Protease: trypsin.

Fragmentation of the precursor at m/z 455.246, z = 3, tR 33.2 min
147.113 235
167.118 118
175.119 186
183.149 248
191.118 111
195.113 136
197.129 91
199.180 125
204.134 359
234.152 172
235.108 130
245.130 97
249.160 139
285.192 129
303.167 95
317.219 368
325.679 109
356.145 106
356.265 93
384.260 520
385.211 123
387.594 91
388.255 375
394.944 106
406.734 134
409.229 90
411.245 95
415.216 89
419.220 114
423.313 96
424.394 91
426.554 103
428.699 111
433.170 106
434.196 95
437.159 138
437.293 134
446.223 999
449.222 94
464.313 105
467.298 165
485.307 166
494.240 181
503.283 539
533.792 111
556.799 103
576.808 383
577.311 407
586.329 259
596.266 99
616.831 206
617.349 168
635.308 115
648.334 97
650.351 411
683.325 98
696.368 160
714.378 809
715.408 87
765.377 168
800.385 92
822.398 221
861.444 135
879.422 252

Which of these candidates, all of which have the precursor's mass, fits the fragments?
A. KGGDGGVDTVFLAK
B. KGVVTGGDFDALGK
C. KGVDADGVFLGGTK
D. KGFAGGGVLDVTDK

B, which is KGVVTGGDFDALGK.

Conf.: very strong
Assignments: {"147.113": "y1", "204.134": "y2", "234.152": "b5-H2O²⁺", "285.192": "b3", "317.219": "y3", "325.679": "y6²⁺", "356.265": "a4", "384.260": "b4", "388.255": "y4", "467.298": "b5-H2O", "485.307": "b5", "503.283": "y5", "650.351": "y6", "696.368": "b8-H2O", "714.378": "b8", "765.377": "y7", "822.398": "y8", "861.444": "b9", "879.422": "y9"}